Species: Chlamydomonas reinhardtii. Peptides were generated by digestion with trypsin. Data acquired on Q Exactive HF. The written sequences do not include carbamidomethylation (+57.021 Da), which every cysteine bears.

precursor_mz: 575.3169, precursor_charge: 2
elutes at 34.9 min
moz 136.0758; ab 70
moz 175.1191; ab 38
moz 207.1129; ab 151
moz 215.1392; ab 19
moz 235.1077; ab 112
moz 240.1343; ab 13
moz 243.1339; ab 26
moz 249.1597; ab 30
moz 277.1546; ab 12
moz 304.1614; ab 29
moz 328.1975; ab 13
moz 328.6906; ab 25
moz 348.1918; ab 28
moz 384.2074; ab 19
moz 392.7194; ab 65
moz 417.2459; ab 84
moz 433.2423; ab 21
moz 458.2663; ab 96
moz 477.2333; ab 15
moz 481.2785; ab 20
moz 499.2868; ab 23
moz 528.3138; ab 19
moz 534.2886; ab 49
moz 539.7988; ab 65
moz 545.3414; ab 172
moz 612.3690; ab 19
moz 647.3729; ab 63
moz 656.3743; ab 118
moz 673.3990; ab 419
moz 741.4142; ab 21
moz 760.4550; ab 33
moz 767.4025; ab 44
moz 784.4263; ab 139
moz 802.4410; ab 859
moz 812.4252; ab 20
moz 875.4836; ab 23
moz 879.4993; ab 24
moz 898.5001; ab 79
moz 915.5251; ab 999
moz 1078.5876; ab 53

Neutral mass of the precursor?
1148.619 Da; that is (m/z − 1.00728) times 2.

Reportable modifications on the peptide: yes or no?
None to report.

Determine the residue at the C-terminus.
R (arginine).

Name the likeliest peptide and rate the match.
AYLEQKLER (confidence 0.99)

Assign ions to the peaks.
Imm-Y at 136.0758, y1 at 175.1191, a2 at 207.1129, internal LE-CO at 215.1392, b2 at 235.1077, internal LE at 243.1339, internal YL-CO at 249.1597, internal YL at 277.1546, y2 at 304.1614, y5-H2O++ at 328.1975, y5-NH3++ at 328.6906, b3 at 348.1918, y6-H2O++ at 392.7194, y3 at 417.2459, y7++ at 458.2663, b4 at 477.2333, internal LEQK at 499.2868, y4-NH3 at 528.3138, y8++ at 539.7988, y4 at 545.3414, y5-NH3 at 656.3743, y5 at 673.3990, y6-H2O at 784.4263, y6 at 802.4410, y7-NH3 at 898.5001, y7 at 915.5251, y8 at 1078.5876

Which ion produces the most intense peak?
The peak at m/z 915.5251 is the ion y7, which here means the last 7 residues (LEQKLER), charge 1+.

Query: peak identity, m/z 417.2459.
It is y3 at m/z 417.2459: the last 3 residues (LER), charge 1+.

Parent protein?
Betaine lipid synthase (BTA1, Q6DN05), residues 235 to 243.

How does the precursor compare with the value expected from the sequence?
Expected m/z 575.3168; deviation +0.2 ppm.